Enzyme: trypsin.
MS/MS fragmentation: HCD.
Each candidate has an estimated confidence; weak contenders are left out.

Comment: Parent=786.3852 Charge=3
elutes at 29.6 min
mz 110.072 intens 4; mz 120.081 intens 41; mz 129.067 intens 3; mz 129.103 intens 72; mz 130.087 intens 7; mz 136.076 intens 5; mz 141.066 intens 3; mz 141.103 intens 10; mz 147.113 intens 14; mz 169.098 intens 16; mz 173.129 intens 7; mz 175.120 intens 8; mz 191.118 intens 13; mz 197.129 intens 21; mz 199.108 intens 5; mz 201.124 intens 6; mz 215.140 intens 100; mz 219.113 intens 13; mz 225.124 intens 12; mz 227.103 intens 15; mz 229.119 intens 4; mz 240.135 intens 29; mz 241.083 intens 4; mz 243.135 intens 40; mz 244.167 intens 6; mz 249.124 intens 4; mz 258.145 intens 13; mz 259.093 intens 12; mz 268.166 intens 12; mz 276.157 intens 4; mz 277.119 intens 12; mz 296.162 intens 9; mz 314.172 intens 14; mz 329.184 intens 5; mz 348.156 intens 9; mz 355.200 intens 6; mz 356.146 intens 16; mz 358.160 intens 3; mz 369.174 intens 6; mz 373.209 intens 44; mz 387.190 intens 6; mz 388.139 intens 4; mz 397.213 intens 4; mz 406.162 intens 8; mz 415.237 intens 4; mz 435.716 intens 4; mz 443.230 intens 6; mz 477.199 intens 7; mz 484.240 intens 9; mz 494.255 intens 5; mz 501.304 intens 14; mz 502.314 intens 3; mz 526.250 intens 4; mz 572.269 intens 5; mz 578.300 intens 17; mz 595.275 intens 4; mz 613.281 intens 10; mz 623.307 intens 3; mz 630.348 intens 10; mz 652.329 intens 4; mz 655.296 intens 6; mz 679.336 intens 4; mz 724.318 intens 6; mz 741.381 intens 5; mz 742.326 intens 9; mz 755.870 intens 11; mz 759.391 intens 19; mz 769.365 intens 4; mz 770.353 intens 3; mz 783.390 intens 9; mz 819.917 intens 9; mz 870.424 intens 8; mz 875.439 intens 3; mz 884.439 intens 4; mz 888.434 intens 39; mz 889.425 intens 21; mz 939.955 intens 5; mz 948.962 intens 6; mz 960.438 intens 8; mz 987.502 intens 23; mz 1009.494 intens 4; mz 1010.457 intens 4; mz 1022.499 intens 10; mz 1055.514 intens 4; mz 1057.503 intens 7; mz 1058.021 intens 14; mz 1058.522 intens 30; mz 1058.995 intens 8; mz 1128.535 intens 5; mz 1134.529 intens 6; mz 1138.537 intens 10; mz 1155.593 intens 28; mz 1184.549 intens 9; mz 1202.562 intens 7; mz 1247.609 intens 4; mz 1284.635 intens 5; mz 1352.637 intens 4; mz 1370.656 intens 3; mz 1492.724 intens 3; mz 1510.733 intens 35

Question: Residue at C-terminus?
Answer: K, that is, lysine.

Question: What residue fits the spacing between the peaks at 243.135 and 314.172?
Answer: A difference of 71.037 is observed; it matches alanine (A), residue mass 71.037.

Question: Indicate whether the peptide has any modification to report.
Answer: Nope.

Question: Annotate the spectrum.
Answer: 215.140 a2, 129.103 y1-H2O, 373.209 y3, 120.081 imm(F), 243.135 b2, 888.434 y7, 1510.733 y13, 1058.522 y18++ M+1, 1155.593 y10, 987.502 y8, 759.391 y6, 578.300 y10++, 169.098 internal PA, 356.146 internal PEE, 227.103 internal PE, 501.304 y4, 147.113 y1, 314.172 b3, 1058.021 y18++, 219.113 internal AF, 258.145 y2-H2O, 191.118 internal AF-CO, 277.119 internal FE, 225.124 b2-H2O, 268.166 internal PAV, 259.093 internal EE, 755.870 y13++, 630.348 y5, 1022.499 y17++, 141.103 internal PA-CO, 296.162 b3-H2O, 348.156 internal AFE, 819.917 y14++, 484.240 internal EEKP, 1184.549 b10-H2O, 870.424 y7-H2O, 406.162 internal FEE, 477.199 internal AFEE, 1202.562 b10, 130.087 y1-NH3, 355.200 y3-H2O, 443.230 b4-H2O, 201.124 internal VE-CO, 948.962 y16++, 655.296 internal PAVEEE, 387.190 internal EEK, 199.108 internal PE-CO, 1284.635 y11, 494.255 y8++, 572.269 b5-H2O, 939.955 y16-H2O++, 741.381 y6-H2O, 435.716 y7-H2O++, 526.250 internal PAVEE, 229.119 internal VE, 249.124 internal FE-CO, 1352.637 b12-H2O, 388.139 internal EEE, 884.439 y15++, 241.083 internal EE-H2O, 276.157 y2, 1055.514 b9-H2O, 1492.724 y13-H2O, 875.439 y15-H2O++, 1370.656 b12, 623.307 internal PEEPAV, 358.160 internal VEE

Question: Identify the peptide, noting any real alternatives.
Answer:
- ELAFEEKPEEPAVEEEKPEK [99%]

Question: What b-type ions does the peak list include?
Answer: b2, b3, b10 and b12.